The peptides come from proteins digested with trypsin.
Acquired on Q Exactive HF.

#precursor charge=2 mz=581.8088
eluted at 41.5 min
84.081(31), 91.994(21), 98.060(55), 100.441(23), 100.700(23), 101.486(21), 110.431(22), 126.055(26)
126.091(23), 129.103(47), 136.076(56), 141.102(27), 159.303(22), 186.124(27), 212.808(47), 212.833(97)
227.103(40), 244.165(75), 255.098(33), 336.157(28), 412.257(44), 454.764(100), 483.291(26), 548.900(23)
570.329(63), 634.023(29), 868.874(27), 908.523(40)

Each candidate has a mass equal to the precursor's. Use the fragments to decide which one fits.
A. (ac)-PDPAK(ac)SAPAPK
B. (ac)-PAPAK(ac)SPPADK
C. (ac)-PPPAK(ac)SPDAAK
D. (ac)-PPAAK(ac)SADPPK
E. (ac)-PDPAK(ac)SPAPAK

A = (ac)-PDPAK(ac)SAPAPK.

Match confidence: confident, 99%
Ions assigned: [(454.764, "y9++"), (244.165, "y2+"), (570.329, "y6+"), (129.103, "y1-H2O+"), (412.257, "y4+"), (227.103, "a2+"), (908.523, "y9+"), (255.098, "b2+"), (84.081, "imm K-NH3"), (483.291, "y5+"), (126.091, "imm K(ac)-NH3")]